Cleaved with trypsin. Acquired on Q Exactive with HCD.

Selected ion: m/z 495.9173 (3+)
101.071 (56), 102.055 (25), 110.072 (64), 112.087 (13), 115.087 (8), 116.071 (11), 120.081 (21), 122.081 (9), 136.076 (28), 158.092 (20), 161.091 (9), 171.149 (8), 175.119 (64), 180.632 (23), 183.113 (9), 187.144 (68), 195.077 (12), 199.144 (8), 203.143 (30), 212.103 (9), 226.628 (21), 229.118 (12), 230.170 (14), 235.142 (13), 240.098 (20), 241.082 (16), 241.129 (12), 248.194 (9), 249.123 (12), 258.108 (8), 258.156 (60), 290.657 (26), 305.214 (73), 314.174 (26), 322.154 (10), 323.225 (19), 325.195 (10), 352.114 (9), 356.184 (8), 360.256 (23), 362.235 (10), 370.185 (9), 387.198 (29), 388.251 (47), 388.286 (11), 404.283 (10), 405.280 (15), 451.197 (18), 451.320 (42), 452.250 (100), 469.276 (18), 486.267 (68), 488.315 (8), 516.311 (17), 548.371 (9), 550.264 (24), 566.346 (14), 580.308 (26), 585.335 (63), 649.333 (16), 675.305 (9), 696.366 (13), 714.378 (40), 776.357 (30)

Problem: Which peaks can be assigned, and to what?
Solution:
y1: 175.12
y2: 322.15
y3: 451.20
y4: 550.26
y5: 649.33
b1: 452.25
b2: 580.31
y1-NH3: 158.09
y2-CH4SO: 258.16
y3-CH4SO: 387.20
y4-CH4SO: 486.27
y5-CH4SO: 585.34
y6-CH4SO: 714.38
b2-CH4SO: 516.31
Q immonium: 101.07
E immonium: 102.06
R-NH3 immonium: 112.09
cleaved tag: 305.21

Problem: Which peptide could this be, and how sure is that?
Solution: (tmtpro)-M(ox)QQEVVEM(ox)R (0.99)

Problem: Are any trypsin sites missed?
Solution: None were missed.

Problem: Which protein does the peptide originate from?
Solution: Targeting protein for Xklp2 (TPX2, Q9ULW0), residues 221 to 229.

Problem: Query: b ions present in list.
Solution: b1 and b2.

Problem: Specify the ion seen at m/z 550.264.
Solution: m/z 550.264 is y4: the last 4 residues (VEMR), charge 1+.